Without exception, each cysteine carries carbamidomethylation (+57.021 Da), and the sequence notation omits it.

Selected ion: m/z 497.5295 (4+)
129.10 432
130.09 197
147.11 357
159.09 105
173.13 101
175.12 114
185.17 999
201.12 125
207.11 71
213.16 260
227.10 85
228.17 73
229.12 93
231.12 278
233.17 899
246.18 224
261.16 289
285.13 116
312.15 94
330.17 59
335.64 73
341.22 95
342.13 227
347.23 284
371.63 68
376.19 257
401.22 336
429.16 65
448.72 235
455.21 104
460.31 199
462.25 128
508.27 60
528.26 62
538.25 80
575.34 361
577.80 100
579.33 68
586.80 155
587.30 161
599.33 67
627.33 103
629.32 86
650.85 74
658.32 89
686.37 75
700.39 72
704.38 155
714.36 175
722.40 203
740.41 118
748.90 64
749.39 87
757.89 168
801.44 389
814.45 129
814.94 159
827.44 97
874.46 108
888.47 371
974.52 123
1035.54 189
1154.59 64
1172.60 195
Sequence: VIFLDVKHFSPEDLTVK - firm, 99%
Chemical formula: C94H147N21O26 | Monoisotopic mass: 1986.0826 Da | From protein: Alpha-crystallin A chain (CRYAA, P02489) | Position in protein: 72-88 | Protein's organism: Homo sapiens | Precursor neutral mass: 1986.089 Da | Cleavage: one end was not made by the enzyme | Order taken from the database: V1-I2
Ions assigned:
129.10 → y(1)-H2O
130.09 → y(1)-NH3
147.11 → y(1)
173.13 → internal TV-CO
185.17 → a(2)
201.12 → internal TV
213.16 → b(2)
227.10 → internal PE
228.17 → y(2)-H2O
229.12 → internal LD
233.17 → internal IF-CO
246.18 → y(2)
261.16 → internal IF
285.13 → internal HF
312.15 → internal DLT-H2O
330.17 → internal DLT
342.13 → internal PED
347.23 → y(3)
376.19 → internal FLD
401.22 → y(7)^2
429.16 → internal SPED
460.31 → y(4)
575.34 → y(5)
577.80 → y(10)-H2O^2
586.80 → y(10)^2
587.30 → y(10)^2 iso1
650.85 → y(11)^2
686.37 → y(6)-H2O
700.39 → y(12)^2
704.38 → y(6)
748.90 → y(13)-H2O^2
749.39 → y(13)-NH3^2
757.89 → y(13)^2
801.44 → y(7)
814.45 → y(14)^2
814.94 → y(14)^2 iso1
888.47 → y(8)
1035.54 → y(9)
1154.59 → y(10)-H2O
1172.60 → y(10)

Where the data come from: Sampled organism(s): Homo sapiens. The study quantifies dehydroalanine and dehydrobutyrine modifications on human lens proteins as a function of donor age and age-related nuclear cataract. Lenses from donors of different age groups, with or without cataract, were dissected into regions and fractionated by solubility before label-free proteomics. Experimental condition: material: lens fiber cells; extract: urea-insoluble fraction. The protease used was trypsin. Instrument: Q Exactive, HCD.